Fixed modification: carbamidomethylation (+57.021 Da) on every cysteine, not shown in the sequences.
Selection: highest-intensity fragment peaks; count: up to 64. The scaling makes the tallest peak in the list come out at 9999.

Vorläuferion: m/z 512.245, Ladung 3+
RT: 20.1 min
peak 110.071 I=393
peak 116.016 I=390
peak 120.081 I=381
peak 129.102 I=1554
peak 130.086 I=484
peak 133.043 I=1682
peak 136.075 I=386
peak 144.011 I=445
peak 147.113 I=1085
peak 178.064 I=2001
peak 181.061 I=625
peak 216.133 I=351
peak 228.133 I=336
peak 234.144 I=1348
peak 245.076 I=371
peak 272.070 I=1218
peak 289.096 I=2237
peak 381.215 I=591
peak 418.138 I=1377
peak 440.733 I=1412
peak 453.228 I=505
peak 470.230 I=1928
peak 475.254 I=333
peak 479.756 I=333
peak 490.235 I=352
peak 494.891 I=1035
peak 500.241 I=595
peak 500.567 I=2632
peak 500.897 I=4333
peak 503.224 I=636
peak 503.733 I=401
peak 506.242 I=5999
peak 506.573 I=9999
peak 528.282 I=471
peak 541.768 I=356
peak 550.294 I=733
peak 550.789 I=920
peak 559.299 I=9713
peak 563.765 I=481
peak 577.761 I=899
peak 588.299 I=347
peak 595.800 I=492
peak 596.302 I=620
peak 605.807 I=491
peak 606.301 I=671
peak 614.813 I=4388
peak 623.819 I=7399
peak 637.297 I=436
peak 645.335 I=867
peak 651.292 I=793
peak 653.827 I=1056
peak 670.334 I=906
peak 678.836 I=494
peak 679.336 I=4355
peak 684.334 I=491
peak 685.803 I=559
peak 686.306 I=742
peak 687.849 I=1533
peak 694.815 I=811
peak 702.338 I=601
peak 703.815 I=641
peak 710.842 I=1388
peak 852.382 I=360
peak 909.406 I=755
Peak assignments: 147.113 -> y1, 234.144 -> y2, 381.215 -> y3, 528.282 -> y4, 475.254 -> y7++, 559.299 -> y9++, 623.819 -> y10++, 687.849 -> y11++, 289.096 -> b2, 418.138 -> b3, 577.761 -> b9++, 651.292 -> b10++, 694.815 -> b11++, 129.102 -> y1-H2O, 130.086 -> y1-NH3, 216.133 -> y2-H2O, 550.294 -> y9-H2O++, 550.789 -> y9-NH3++, 614.813 -> y10-H2O++, 679.336 -> y11-NH3++, 272.070 -> b2-NH3, 852.382 -> b7-H2O, 685.803 -> b11-H2O++, 133.043 -> a1, 506.242 -> prec-H2O+++, 506.573 -> prec-NH3+++, 110.071 -> imm. H, 120.081 -> imm. F, 686.306 -> b11-H2O++ isotope
Suggested sequence: CQEPAQRHFFSK, 99%
Elemental formula: C67H99N21O19S
Calculated monoisotopic mass: 1533.7147 Da
Cleavages seen: 8 of 11
Residues the ladder does not order: P4-A5, Q6-H8

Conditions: Fragmentation type: HCD. No biological sample was used; the peptides were synthesised.